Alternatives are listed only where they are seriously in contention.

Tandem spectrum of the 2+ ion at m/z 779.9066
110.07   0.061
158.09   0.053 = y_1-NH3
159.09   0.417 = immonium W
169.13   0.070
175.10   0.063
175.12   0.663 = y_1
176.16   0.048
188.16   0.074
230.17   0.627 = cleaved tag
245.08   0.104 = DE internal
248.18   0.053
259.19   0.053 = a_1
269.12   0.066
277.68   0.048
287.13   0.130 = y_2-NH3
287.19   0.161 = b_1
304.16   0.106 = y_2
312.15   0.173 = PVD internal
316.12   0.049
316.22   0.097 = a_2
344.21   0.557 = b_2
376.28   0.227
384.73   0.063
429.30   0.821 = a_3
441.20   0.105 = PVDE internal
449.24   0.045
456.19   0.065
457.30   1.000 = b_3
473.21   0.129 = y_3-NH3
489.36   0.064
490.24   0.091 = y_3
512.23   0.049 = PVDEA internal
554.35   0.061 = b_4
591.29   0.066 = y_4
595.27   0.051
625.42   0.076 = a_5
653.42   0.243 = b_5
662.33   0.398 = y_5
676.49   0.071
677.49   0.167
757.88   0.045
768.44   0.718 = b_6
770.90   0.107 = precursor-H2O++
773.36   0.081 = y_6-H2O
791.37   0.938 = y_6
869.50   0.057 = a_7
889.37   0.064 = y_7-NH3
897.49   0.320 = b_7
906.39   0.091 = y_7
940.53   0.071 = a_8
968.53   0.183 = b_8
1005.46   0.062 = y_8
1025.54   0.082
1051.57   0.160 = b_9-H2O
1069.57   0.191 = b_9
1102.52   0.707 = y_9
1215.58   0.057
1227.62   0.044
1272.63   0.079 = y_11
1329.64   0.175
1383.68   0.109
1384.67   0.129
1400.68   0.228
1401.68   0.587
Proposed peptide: [TMT6plex]-GGLPVDEATWER, probability 99%
Molecular formula: C66[13C]4H108N17[15N]O22
Calculated monoisotopic mass: 1557.7990 Da
Intensity explained: 78%
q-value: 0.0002
Neutral mass: 1557.799 Da
Residues the ladder does not order: none

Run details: Species listed for the study: Homo sapiens and Mus musculus. Recorded for this sample: method: TMT isobaric labelling, high pH reversed-phase fractionation, nanoLC-MS/MS DDA; fraction: fraction 7. Protease used: trypsin. How were the ions fragmented? By HCD.